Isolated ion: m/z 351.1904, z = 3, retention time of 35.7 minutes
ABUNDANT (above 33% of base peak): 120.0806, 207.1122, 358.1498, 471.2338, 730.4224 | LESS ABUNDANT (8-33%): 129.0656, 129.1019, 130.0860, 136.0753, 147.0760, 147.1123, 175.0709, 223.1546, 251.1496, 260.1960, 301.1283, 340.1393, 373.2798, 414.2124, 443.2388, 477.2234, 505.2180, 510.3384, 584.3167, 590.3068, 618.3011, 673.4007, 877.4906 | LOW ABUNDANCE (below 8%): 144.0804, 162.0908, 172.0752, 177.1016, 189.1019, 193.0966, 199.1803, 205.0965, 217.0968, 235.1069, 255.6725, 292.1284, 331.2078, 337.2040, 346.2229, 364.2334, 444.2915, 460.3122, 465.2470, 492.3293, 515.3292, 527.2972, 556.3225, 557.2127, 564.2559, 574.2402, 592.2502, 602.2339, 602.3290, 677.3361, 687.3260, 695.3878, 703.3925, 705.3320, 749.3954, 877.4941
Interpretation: SSFGYHIIK
Confidence: 0.99
PTMs: none | Mass error: -0.4 ppm | Matched intensity: 75% | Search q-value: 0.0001 | Protein's organism: Staphylococcus aureus | Neutral mass: 1050.549 Da | Order not shown by the fragments: none
Peak labels:
m/z 730.4224: y6+
m/z 358.1498: int GYH
m/z 120.0806: immonium F
m/z 471.2338: int GYHI
m/z 207.1122: int SF-CO
m/z 147.0760: a2+
m/z 510.3384: y4+
m/z 147.1123: y1+
m/z 505.2180: int FGYH
m/z 673.4007: y5+
m/z 251.1496: int HI
m/z 130.0860: y1-NH3+
m/z 136.0753: immonium Y
m/z 414.2124: int YHI
m/z 373.2798: y3+
m/z 260.1960: y2+
m/z 129.1019: y1-H2O+
m/z 223.1546: int HI-CO
m/z 175.0709: b2+
m/z 301.1283: int YH
m/z 364.2334: int HII
m/z 235.1069: int SF
m/z 337.2040: y5++
m/z 255.6725: y4++
m/z 177.1016: int FG-CO
m/z 205.0965: int FG
m/z 217.0968: int SF-H2O
m/z 527.2972: int YHII
m/z 292.1284: int SFG
m/z 877.4941: y7+
m/z 492.3293: y4-H2O+

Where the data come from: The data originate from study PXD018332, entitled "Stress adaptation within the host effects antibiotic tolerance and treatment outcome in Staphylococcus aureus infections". The sample analysed here came from Staphylococcus aureus. Experimental condition: extract: insoluble protein fraction, trypsin digest. Enzymatic digestion was performed using trypsin. Spectrometer: Q Exactive.